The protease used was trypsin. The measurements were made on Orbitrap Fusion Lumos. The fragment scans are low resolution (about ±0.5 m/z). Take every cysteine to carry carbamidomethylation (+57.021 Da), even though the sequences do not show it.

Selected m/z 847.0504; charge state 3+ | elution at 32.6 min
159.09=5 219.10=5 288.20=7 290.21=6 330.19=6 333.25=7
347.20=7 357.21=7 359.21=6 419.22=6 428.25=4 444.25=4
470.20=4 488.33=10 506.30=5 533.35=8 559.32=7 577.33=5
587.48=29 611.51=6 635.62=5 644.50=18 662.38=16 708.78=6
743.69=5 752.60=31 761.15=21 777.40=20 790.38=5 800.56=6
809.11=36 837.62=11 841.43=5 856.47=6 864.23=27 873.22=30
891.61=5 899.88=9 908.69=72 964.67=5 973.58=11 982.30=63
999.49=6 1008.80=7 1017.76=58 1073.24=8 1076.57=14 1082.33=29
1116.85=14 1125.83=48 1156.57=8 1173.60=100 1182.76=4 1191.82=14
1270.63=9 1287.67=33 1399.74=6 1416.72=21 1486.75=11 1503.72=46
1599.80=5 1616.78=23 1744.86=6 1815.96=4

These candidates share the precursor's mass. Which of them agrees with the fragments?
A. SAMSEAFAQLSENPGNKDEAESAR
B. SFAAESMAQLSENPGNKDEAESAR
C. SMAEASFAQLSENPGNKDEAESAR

It's A: SAMSEAFAQLSENPGNKDEAESAR. For the b and y ions, the match counts are 28 for A, 24 for B and 26 for C.

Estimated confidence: 99%
Assigned peaks:
b2	159.09
b3	290.21
y3	333.25
b4-H2O	359.21
y4-H2O	444.25
b5-H2O	488.33
b5	506.30
y5	533.35
b6-H2O	559.32
b6	577.33
y11^2	587.48
y12^2	644.50
y6	662.38
y13^2	708.78
y14^2	752.60
b15^2	761.15
y7	777.40
y15^2	809.11
precursor-H2O^3	841.43
y16-H2O^2	864.23
y16^2 or b17-H2O^2	873.22
y17-NH3^2 or y17-H2O^2	899.88
y17^2	908.69
y18^2	982.30
y19^2	1017.76
y20-H2O^2	1073.24
y10	1076.57
y20^2	1082.33
y21-H2O^2	1116.85
y21^2	1125.83
y11-NH3	1156.57
y11	1173.60
y12-NH3	1270.63
y12	1287.67
y13-NH3	1399.74
y13	1416.72
y14-NH3	1486.75
y14	1503.72
y15-NH3	1599.80
y15	1616.78
y17	1815.96